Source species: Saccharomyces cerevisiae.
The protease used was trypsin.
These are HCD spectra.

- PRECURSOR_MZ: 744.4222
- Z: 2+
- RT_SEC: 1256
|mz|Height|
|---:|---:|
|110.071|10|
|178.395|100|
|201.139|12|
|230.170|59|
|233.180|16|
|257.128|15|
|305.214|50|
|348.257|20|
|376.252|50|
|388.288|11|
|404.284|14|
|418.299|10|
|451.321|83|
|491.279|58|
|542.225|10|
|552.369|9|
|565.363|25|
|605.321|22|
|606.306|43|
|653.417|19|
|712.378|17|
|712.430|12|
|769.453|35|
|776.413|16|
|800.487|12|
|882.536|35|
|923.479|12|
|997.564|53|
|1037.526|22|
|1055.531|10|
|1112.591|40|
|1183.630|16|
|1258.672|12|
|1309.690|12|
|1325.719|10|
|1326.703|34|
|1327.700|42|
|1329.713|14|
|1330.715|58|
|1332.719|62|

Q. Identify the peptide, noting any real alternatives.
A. [+304.2071]-AN[+0.9840]DIGFNK[+304.2071]
Match confidence: secure, 99%

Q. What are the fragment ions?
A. y1 451.321, y2 565.363, y3 712.430, y4 769.453, y5 882.536, y6 997.564, y7 1112.591, b1 376.252, b2 491.279, b3 606.306, b5 776.413, b6 923.479, b7 1037.526, a1 348.257, cleaved tag 305.214

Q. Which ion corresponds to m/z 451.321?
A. Ion y1 is the peak at m/z 451.321: the last residue (K), charge 1+.

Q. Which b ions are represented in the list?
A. b1, b2, b3, b5, b6 and b7.

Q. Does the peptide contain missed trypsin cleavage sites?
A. Zero missed sites.

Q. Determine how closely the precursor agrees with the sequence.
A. The theoretical m/z is 744.4211, which gives an error of +1.4 ppm.